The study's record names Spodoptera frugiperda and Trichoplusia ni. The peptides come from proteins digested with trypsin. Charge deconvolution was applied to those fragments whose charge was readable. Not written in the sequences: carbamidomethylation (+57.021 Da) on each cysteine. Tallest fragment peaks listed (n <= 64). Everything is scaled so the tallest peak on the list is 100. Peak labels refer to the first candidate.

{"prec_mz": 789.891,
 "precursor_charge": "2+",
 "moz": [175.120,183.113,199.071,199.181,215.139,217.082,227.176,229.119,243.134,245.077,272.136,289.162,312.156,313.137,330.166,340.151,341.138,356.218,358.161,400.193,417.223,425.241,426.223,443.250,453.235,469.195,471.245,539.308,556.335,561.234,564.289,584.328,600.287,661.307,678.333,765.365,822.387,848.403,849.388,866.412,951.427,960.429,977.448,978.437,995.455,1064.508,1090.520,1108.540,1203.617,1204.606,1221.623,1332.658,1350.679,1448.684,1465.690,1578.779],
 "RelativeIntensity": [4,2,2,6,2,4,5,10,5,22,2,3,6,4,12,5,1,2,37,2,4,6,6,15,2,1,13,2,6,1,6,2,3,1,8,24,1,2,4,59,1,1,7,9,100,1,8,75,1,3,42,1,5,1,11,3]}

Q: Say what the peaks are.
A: 175.120 -> y1 +R, 289.162 -> y2 +N, 417.223 -> y3 +Q, 564.289 -> y4 +F, 678.333 -> y5 +N, 765.365 -> y6 +S, 866.412 -> y7 +T, 995.455 -> y8 +E, 1108.540 -> y9 +L, 1221.623 -> y10 +L, 1350.679 -> y11 +E, 1465.690 -> y12 +N[Deamidated], 229.119 -> b2 +LN[Deamidated], 358.161 -> b3 +E, 471.245 -> b4 +L, 584.328 -> b5 +L, 272.136 -> y2-NH3, 400.193 -> y3-NH3, 661.307 -> y5-NH3, 848.403 -> y7-H2O, 849.388 -> y7-NH3, 977.448 -> y8-H2O, 978.437 -> y8-NH3, 1090.520 -> y9-H2O, 1203.617 -> y10-H2O, 1204.606 -> y10-NH3, 1332.658 -> y11-H2O, 340.151 -> b3-H2O, 341.138 -> b3-NH3, 453.235 -> b4-H2O, 330.166 -> a3, 443.250 -> a4, 556.335 -> a5, 1578.779 -> precursor, 199.181 -> int. LL-CO, 215.139 -> int. EL-CO, 217.082 -> int. N[Deamidated]E-CO, 227.176 -> int. LL, 243.134 -> int. EL, 245.077 -> int. N[Deamidated]E, 356.218 -> int. ELL

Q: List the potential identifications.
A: LN[Deamidated]ELLETSNFQNR (prob. 99%)

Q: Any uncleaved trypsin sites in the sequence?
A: Zero missed sites.

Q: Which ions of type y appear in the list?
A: y1, y2, y3, y4, y5, y6, y7, y8, y9, y10, y11 and y12.

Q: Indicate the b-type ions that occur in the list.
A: b2, b3, b4 and b5.